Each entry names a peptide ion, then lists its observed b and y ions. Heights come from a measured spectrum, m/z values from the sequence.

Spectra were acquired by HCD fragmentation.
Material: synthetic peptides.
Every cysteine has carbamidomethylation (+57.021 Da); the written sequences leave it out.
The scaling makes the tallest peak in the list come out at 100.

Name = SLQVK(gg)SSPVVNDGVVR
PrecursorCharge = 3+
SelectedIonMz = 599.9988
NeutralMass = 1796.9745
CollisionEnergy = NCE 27
m/z 175.119 intensité 10 y1
m/z 201.123 intensité 28 b2
m/z 274.187 intensité 8 y2
m/z 329.182 intensité 25 b3
m/z 330.177 intensité 9 y6^2+
m/z 373.256 intensité 2 y3
m/z 379.711 intensité 7 y7^2+
m/z 428.250 intensité 11 b4
m/z 429.246 intensité 7 y8^2+
m/z 430.277 intensité 35 y4
m/z 471.256 intensité 14 b8^2+
m/z 477.772 intensité 37 y9^2+
m/z 520.790 intensité 2 b9^2+
m/z 521.288 intensité 8 y10^2+
m/z 545.304 intensité 31 y5
m/z 659.347 intensité 100 y6
m/z 670.388 intensité 7 b5
m/z 685.873 intensité 23 y12^2+
m/z 735.407 intensité 24 y13^2+
m/z 757.420 intensité 5 b6
m/z 758.416 intensité 70 y7
m/z 799.436 intensité 11 y14^2+
m/z 844.452 intensité 9 b7
m/z 857.484 intensité 12 y8
m/z 954.537 intensité 27 y9
m/z 1040.573 intensité 19 b9
m/z 1041.569 intensité 17 y10
m/z 1128.601 intensité 14 y11
m/z 1139.642 intensité 3 b10

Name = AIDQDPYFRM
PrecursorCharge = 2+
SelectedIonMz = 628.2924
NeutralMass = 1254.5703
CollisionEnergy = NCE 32
m/z 185.128 intensité 14 b2
m/z 300.155 intensité 6 b3
m/z 306.159 intensité 6 y2
m/z 357.176 intensité 5 y5^2+
m/z 453.228 intensité 5 y3
m/z 543.241 intensité 2 b5
m/z 616.291 intensité 4 y4
m/z 713.344 intensité 100 y5
m/z 828.371 intensité 16 y6
m/z 956.429 intensité 11 y7
m/z 1071.456 intensité 36 y8

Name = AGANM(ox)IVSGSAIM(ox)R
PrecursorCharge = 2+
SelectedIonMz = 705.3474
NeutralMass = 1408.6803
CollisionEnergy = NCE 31
m/z 129.066 intensité 3 b2
m/z 175.119 intensité 6 y1
m/z 200.103 intensité 4 b3
m/z 314.146 intensité 9 b4
m/z 322.154 intensité 8 y2
m/z 369.184 intensité 4 y7^2+
m/z 435.238 intensité 4 y3
m/z 461.181 intensité 23 b5
m/z 506.276 intensité 7 y4
m/z 548.778 intensité 3 y10^2+
m/z 574.265 intensité 11 b6
m/z 593.308 intensité 9 y5
m/z 605.800 intensité 3 y11^2+
m/z 650.329 intensité 34 y6
m/z 737.361 intensité 100 y7
m/z 760.366 intensité 2 b8
m/z 836.429 intensité 100 y8
m/z 949.514 intensité 40 y9
m/z 1096.549 intensité 8 y10
m/z 1210.592 intensité 2 y11

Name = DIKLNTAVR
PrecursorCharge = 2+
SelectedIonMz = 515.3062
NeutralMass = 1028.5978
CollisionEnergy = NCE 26
m/z 175.119 intensité 5 y1
m/z 229.118 intensité 5 b2
m/z 274.187 intensité 1 y2
m/z 345.224 intensité 2 y3
m/z 357.213 intensité 4 b3
m/z 401.251 intensité 100 y7^2+
m/z 446.272 intensité 7 y4
m/z 457.793 intensité 70 y8^2+
m/z 470.297 intensité 11 b4
m/z 560.315 intensité 40 y5
m/z 584.340 intensité 2 b5
m/z 673.399 intensité 76 y6
m/z 801.494 intensité 29 y7
m/z 855.493 intensité 2 b8

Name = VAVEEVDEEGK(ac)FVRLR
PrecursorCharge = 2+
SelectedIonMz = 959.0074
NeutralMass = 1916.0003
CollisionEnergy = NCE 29
m/z 171.113 intensité 18 b2
m/z 175.119 intensité 28 y1
m/z 270.181 intensité 9 b3
m/z 288.203 intensité 7 y2
m/z 399.224 intensité 6 b4
m/z 523.809 intensité 11 y8^2+
m/z 528.266 intensité 14 b5
m/z 588.330 intensité 100 y9^2+
m/z 627.335 intensité 6 b6
m/z 645.844 intensité 6 y10^2+
m/z 695.378 intensité 18 y11^2+
m/z 742.362 intensité 7 b7
m/z 759.899 intensité 19 y12^2+
m/z 824.420 intensité 3 y13^2+
m/z 871.404 intensité 2 b8
m/z 873.955 intensité 7 y14^2+
m/z 909.473 intensité 3 y15^2+
m/z 917.568 intensité 17 y7
m/z 1046.611 intensité 6 y8
m/z 1175.653 intensité 12 y9
m/z 1290.680 intensité 3 y10

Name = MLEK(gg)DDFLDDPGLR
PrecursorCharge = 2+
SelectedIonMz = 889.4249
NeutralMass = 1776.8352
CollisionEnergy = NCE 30
m/z 175.119 intensité 4 y1
m/z 245.132 intensité 8 b2
m/z 345.224 intensité 2 y3
m/z 374.174 intensité 4 b3
m/z 442.277 intensité 100 y4
m/z 557.304 intensité 11 y5
m/z 616.312 intensité 5 b4
m/z 672.331 intensité 11 y6
m/z 702.841 intensité 8 y11^2+
m/z 731.339 intensité 4 b5
m/z 767.363 intensité 5 y12^2+
m/z 785.415 intensité 12 y7
m/z 823.905 intensité 4 y13^2+
m/z 846.366 intensité 3 b6
m/z 932.484 intensité 12 y8
m/z 993.435 intensité 3 b7
m/z 1047.510 intensité 13 y9
m/z 1106.519 intensité 3 b8
m/z 1162.537 intensité 24 y10
m/z 1221.546 intensité 2 b9
m/z 1336.573 intensité 5 b10
m/z 1404.675 intensité 7 y11
m/z 1533.718 intensité 4 y12

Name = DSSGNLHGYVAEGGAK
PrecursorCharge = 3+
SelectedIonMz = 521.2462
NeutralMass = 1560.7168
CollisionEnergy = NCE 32
m/z 147.113 intensité 21 y1
m/z 203.066 intensité 18 b2
m/z 218.150 intensité 9 y2
m/z 275.171 intensité 7 y3
m/z 332.193 intensité 32 y4
m/z 461.235 intensité 19 y5
m/z 494.746 intensité 52 y10^2+
m/z 532.273 intensité 47 y6
m/z 551.288 intensité 14 y11^2+
m/z 608.309 intensité 12 y12^2+
m/z 631.341 intensité 21 y7
m/z 636.820 intensité 81 y13^2+
m/z 680.336 intensité 100 y14^2+
m/z 723.852 intensité 14 y15^2+
m/z 794.404 intensité 17 y8
m/z 851.426 intensité 83 y9
m/z 988.485 intensité 35 y10

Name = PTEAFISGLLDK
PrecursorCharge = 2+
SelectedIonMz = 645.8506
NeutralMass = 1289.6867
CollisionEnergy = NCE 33
m/z 147.113 intensité 27 y1
m/z 199.108 intensité 82 b2
m/z 262.140 intensité 44 y2
m/z 328.150 intensité 53 b3
m/z 375.224 intensité 39 y3
m/z 399.187 intensité 60 b4
m/z 488.308 intensité 13 y4
m/z 545.329 intensité 40 y5
m/z 546.256 intensité 26 b5
m/z 597.324 intensité 1 y11^2+
m/z 632.361 intensité 100 y6
m/z 659.340 intensité 9 b6
m/z 745.445 intensité 66 y7
m/z 803.393 intensité 8 b8
m/z 892.514 intensité 76 y8
m/z 916.477 intensité 5 b9
m/z 963.551 intensité 70 y9
m/z 1029.562 intensité 1 b10
m/z 1092.594 intensité 81 y10
m/z 1144.589 intensité 1 b11
m/z 1193.641 intensité 61 y11

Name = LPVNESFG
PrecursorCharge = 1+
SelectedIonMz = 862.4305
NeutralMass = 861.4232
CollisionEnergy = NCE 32
m/z 211.144 intensité 100 b2
m/z 223.108 intensité 23 y2
m/z 310.140 intensité 20 y3
m/z 310.213 intensité 45 b3
m/z 424.255 intensité 78 b4
m/z 553.298 intensité 86 b5
m/z 640.330 intensité 47 b6
m/z 749.346 intensité 72 y7
m/z 787.398 intensité 11 b7

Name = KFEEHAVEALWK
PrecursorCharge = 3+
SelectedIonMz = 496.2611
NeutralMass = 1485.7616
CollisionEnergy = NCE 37
m/z 147.113 intensité 70 y1
m/z 276.171 intensité 7 b2
m/z 333.192 intensité 100 y2
m/z 336.161 intensité 61 b5^2+
m/z 371.680 intensité 25 b6^2+
m/z 405.213 intensité 5 b3
m/z 421.214 intensité 14 b7^2+
m/z 446.276 intensité 18 y3
m/z 485.735 intensité 25 b8^2+
m/z 517.313 intensité 25 y4
m/z 521.254 intensité 18 b9^2+
m/z 534.256 intensité 18 b4
m/z 541.785 intensité 5 y9^2+
m/z 606.306 intensité 2 y10^2+
m/z 646.356 intensité 27 y5
m/z 671.315 intensité 30 b5
m/z 679.841 intensité 11 y11^2+
m/z 742.352 intensité 20 b6
m/z 745.424 intensité 23 y6
m/z 816.461 intensité 25 y7
m/z 841.420 intensité 5 b7
m/z 970.463 intensité 7 b8
m/z 1041.500 intensité 16 b9
m/z 1082.563 intensité 2 y9
m/z 1154.584 intensité 5 b10

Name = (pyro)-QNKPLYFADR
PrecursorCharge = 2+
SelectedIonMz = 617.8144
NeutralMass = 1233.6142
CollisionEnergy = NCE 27
m/z 175.119 intensité 24 y1
m/z 290.146 intensité 4 y2
m/z 336.161 intensité 9 y5^2+
m/z 354.177 intensité 9 b3
m/z 361.183 intensité 11 y3
m/z 441.229 intensité 12 y7^2+
m/z 451.230 intensité 5 b4
m/z 505.277 intensité 9 y8^2+
m/z 508.251 intensité 27 y4
m/z 564.314 intensité 13 b5
m/z 671.315 intensité 28 y5
m/z 727.377 intensité 11 b6
m/z 784.399 intensité 11 y6
m/z 874.446 intensité 3 b7
m/z 881.452 intensité 100 y7
m/z 945.483 intensité 1 b8
m/z 1060.510 intensité 13 b9